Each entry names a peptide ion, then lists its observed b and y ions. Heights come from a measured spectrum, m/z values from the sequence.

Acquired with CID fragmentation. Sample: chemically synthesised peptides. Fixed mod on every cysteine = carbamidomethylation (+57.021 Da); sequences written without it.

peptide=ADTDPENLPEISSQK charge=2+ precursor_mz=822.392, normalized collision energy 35
275.171=1 <y2>
288.119=1 <b3>
362.203=3 <y3>
394.711=1 <y7++>
403.146=7 <b4>
449.235=17 <y4>
451.253=1 <y8++>
500.199=1 <b5>
508.275=1 <y9++>
562.320=6 <y5>
621.322=58 <y11++>
629.241=5 <b6>
678.836=7 <y12++>
691.362=2 <y6>
729.360=8 <y13++>
743.284=10 <b7>
786.873=1 <y14++>
788.415=100 <y7>
856.368=52 <b8>
901.499=19 <y8>
953.421=1 <b9>
1015.542=10 <y9>
1082.464=3 <b10>
1144.584=3 <y10>
1195.548=14 <b11>
1241.637=38 <y11>
1282.580=3 <b12>
1356.664=2 <y12>
1369.612=1 <b13>
1457.712=1 <y13>
1497.670=2 <b14>

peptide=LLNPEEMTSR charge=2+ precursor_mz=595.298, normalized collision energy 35
175.119=1 <y1>
227.175=17 <b2>
262.151=2 <y2>
312.145=1 <y5++>
341.218=26 <b3>
363.199=3 <y3>
376.666=1 <y6++>
425.192=5 <y7++>
438.271=1 <b4>
482.214=69 <y8++>
494.239=5 <y4>
538.756=2 <y9++>
567.314=4 <b5>
623.282=4 <y5>
696.356=2 <b6>
752.324=3 <y6>
827.397=1 <b7>
849.377=100 <y7>
928.444=2 <b8>
963.420=57 <y8>
1015.477=1 <b9>
1076.504=1 <y9>

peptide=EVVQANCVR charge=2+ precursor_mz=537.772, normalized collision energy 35
175.119=16 <y1>
229.118=19 <b2>
274.187=16 <y2>
310.153=26 <y5++>
328.187=13 <b3>
374.182=41 <y6++>
423.716=100 <y7++>
434.218=30 <y3>
456.245=9 <b4>
473.250=1 <y8++>
527.282=17 <b5>
548.261=65 <y4>
619.298=96 <y5>
641.325=3 <b6>
747.357=72 <y6>
801.356=3 <b7>
846.425=34 <y7>
900.424=10 <b8>
945.493=1 <y8>